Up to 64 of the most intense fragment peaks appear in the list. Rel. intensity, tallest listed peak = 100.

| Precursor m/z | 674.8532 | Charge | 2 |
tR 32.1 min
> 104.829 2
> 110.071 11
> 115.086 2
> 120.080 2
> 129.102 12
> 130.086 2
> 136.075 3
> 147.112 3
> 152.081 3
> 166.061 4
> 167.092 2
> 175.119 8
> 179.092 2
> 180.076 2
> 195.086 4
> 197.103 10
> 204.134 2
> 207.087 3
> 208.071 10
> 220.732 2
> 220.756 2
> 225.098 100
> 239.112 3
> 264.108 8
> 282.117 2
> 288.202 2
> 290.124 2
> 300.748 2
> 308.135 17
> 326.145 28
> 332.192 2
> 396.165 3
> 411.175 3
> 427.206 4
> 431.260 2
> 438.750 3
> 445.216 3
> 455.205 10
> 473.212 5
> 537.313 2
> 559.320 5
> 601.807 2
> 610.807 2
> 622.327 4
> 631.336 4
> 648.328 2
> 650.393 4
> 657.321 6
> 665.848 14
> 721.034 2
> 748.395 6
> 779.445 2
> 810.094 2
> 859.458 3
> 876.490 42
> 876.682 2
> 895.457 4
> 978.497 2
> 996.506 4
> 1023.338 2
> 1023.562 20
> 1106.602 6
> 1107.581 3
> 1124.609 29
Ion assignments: 110.07 Imm-H | 120.08 Imm-F | 129.10 y(1)-H2O | 130.09 y(1)-NH3 | 136.08 Imm-Y | 147.11 y(1) | 197.10 a(2) | 207.09 b(2)-H2O | 225.10 b(2) | 239.11 internal HT | 308.14 b(3)-H2O | 326.15 b(3) | 438.75 y(7)++ | 445.22 a(4) | 455.21 b(4)-H2O | 473.21 b(4) | 537.31 y(4) | 622.33 y(10)-H2O++ | 631.34 y(10)++ | 650.39 y(5) | 665.85 parent-H2O++ | 779.45 y(6) | 859.46 y(7)-NH3 | 876.49 y(7) | 1023.56 y(8) | 1106.60 y(9)-H2O | 1107.58 y(9)-NH3 | 1124.61 y(9)
Hits:
- SHTFPELAYRK, probability 99%
Modifications: none | Mass error: -1.3 ppm | Bond coverage: 8 of 10 | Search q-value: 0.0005 | Source protein: Phenylalanine--tRNA ligase beta subunit (FARSB, Q9NSD9) | Position in protein: 296-306 | Organism: Homo sapiens | Residues whose order the peaks leave open: A8-R10

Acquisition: Sample species: Homo sapiens. Experimental condition: strain: HEK293; material: cell lysate; extract: GFP-Trap affinity pull-down. Cleavage enzyme: trypsin. Fragment spectra were generated by HCD and measured on Q Exactive HF-X.